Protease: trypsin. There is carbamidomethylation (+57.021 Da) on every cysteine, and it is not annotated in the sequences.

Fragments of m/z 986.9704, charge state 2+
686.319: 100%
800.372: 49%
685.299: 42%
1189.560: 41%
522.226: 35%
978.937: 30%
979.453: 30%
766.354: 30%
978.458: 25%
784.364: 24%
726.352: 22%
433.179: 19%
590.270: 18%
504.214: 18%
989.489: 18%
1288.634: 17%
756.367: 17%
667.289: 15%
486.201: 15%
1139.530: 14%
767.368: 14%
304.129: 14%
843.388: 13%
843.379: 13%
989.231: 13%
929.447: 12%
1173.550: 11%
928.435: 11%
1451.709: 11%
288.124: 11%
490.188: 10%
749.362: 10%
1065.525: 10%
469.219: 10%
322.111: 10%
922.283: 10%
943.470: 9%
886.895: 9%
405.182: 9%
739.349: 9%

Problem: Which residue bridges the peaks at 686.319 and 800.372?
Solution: Peak-to-peak difference 114.053; matches asparagine (N), residue mass 114.043.

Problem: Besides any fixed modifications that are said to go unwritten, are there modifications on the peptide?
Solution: No, none to report.

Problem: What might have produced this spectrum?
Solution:
1) SLSYAYVNFQNPVDAER | 0.99

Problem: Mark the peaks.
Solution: 686.319 = y(6); 800.372 = y(7) +N; 928.435 = y(8) +Q; 1189.560 = y(10) +NF; 1288.634 = y(11) +V; 1451.709 = y(12) +Y; 726.352 = y(12)++; 843.388 = y(14)++ +YA; 886.895 = y(15)++ +S; 943.470 = y(16)++ +L; 685.299 = b(6); 784.364 = b(7) +V; 1173.550 = b(10) +NFQ; 667.289 = b(6)-H2O; 766.354 = b(7)-H2O; 978.458 = parent-NH3++; 504.214 = internal NFQN; 767.368 = b(7)-H2O M+1; 929.447 = y(8) M+1

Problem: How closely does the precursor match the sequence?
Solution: The theoretical m/z is 986.9736, which gives an error of -3.2 ppm.